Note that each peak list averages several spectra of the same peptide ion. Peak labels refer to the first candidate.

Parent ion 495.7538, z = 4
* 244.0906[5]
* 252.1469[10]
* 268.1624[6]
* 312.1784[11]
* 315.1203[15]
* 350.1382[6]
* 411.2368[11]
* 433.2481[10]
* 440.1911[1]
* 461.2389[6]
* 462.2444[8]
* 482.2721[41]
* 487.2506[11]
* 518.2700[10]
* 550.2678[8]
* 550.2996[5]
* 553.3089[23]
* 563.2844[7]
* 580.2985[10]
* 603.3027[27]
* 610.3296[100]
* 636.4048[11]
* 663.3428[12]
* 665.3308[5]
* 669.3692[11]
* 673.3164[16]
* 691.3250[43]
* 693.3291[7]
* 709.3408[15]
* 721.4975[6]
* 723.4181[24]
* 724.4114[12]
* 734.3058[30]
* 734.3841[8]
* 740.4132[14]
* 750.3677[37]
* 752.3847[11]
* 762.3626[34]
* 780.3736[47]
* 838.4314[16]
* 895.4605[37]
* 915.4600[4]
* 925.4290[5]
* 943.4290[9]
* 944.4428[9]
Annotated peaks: y2 +HR 312.18; y3 +V 411.24; y4 +A 482.27; y5 +A 553.31; y6 +G 610.33; y7 +L 723.42; y8 +D 838.43; y9 +G 895.46; b5 580.30; b6 +E 709.34; b7 +A 780.37; b8 +Y 943.43; b4-H2O 461.24; b6-H2O 691.33; b7-H2O 762.36; b8-H2O 925.43; a7 752.38; internal AGD 244.09; internal AAGD 315.12; y7 isotope 724.41; b8 isotope 944.44
First choice: EVLHTEAYAAGDLGAAVHR
Conf.: confident
Chemical formula: C86H134N26O28
Monoisotopic mass: 1978.9861 Da
Matched intensity: 64%
Stretches of unproven order: E1-T5, H18-R19

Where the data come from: The analysed material came from Zea mays. Fragmented using CID.